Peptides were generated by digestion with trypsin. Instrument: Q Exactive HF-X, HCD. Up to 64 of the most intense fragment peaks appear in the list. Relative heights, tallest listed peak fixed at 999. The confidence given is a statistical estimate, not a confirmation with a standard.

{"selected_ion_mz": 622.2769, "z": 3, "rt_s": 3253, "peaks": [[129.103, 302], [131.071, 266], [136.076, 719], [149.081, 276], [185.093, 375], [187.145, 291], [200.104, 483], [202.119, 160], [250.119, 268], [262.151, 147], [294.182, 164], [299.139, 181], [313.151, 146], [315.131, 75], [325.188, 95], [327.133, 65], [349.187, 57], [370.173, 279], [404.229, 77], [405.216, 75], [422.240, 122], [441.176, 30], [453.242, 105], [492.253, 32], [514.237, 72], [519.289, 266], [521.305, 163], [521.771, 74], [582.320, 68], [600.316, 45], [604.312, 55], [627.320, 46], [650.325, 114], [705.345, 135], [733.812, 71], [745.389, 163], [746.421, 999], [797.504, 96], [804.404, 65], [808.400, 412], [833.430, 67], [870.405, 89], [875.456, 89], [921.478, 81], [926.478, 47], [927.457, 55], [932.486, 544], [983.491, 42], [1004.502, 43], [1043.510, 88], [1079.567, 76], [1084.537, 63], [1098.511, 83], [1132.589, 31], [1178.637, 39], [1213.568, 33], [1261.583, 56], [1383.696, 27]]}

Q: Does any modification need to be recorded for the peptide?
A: No, there is none to report.

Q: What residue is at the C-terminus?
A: Arginine, R.

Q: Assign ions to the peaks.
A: 262.151 = y2 +SR; 514.237 = y4 +HD; 627.320 = y5 +L; 870.405 = y7 +NE; 983.491 = y8 +I; 492.253 = y8++; 1098.511 = y9 +D; 1261.583 = y10 +Y; 441.176 = b3 +NYY; 370.173 = y6-NH3++; 250.119 = a2; 136.076 = Imm-Y

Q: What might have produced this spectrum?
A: NYYYYDINELHDSR
ID confidence: 99%

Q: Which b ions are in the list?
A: b3.

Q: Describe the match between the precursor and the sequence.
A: A theoretical m/z of 622.2761 puts the error at +1.3 ppm.

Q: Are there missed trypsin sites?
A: None were missed.